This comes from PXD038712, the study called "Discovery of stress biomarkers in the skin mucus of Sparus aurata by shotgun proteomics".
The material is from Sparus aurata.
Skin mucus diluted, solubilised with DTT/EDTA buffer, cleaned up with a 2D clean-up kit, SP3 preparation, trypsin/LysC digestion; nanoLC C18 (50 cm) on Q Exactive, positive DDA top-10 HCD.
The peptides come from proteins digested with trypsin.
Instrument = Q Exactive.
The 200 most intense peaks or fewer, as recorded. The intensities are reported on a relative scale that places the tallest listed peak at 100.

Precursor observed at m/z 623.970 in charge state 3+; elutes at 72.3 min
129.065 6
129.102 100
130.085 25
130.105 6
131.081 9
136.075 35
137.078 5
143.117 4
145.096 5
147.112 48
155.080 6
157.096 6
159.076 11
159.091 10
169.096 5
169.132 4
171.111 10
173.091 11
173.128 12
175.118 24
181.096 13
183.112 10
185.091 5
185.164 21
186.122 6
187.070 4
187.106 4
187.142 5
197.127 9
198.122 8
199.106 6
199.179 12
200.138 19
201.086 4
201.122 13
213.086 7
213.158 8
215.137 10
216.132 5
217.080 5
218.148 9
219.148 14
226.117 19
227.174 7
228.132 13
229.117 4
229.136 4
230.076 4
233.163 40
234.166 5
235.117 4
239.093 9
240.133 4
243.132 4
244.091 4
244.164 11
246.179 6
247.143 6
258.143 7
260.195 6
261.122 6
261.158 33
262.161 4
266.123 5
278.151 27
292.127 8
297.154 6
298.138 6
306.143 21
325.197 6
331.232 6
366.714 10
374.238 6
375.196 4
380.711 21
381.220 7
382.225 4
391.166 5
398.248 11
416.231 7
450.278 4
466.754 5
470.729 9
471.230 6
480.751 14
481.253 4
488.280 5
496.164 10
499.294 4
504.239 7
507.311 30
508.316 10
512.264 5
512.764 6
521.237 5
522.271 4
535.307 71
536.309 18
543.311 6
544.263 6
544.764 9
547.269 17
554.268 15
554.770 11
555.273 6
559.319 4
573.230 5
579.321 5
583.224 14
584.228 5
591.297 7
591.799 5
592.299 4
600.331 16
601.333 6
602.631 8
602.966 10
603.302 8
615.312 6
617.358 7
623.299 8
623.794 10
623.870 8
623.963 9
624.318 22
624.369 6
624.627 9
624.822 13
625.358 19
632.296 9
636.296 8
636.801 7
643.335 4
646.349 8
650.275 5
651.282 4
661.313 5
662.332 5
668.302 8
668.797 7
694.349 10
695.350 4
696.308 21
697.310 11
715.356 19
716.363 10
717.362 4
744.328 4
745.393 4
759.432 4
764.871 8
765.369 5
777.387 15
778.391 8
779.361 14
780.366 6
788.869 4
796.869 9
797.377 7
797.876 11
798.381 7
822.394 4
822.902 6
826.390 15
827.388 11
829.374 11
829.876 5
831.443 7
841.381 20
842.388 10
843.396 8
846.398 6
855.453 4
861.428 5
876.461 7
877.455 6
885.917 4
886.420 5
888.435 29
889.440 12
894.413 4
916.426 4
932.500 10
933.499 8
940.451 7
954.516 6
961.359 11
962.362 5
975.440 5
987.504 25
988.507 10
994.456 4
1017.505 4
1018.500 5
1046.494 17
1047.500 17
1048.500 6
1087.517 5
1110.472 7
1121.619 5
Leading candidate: RLQHPQAEM[Oxidation]IEQDMK (prob. 99%)
Modifications: oxidation on M9 | Molecular formula: C77H128N24O26S2 | Monoisotopic mass: 1868.8873 Da | Intensity explained: 29% | Bonds covered: 10 of 14 | Source protein: Periplakin (PPL, A0A671V0I1) | Residues: 90-104 | Taxon: Sparus aurata
What each peak is: 129.102 y1-18; 130.085 y1-17; 130.105 y1-18+i; 147.112 y1; 261.122 y4(2+); 278.151 y2; 297.154 int. PQA; 380.711 b6(2+); 381.220 b3-17; 398.248 b3; 416.231 b7(2+); 480.751 b8(2+); 481.253 b8(2+)+i; 507.311 a4; 508.316 a4+i; 521.237 y4; 535.307 b4; 536.309 b4+i; 554.268 b9(2+); 554.770 b9(2+)+i; 555.273 b9(2+)+2i; 573.230 int. PQAEM[Oxidation]; 602.631 parent-64(3+); 602.966 parent-64(3+)+i; 603.302 parent-64(3+)+2i; 623.963 parent(3+); 636.296 y11-64(2+); 636.801 y11-64(2+)+i; 650.275 y5; 651.282 y5+i; 668.302 y11(2+); 668.797 y11(2+)+i; 796.869 b13(2+); 797.377 b13(2+)+i; 797.876 b13(2+)+2i; 798.381 b13(2+)+3i; 846.398 y7-64; 975.440 y8-64; 1110.472 y9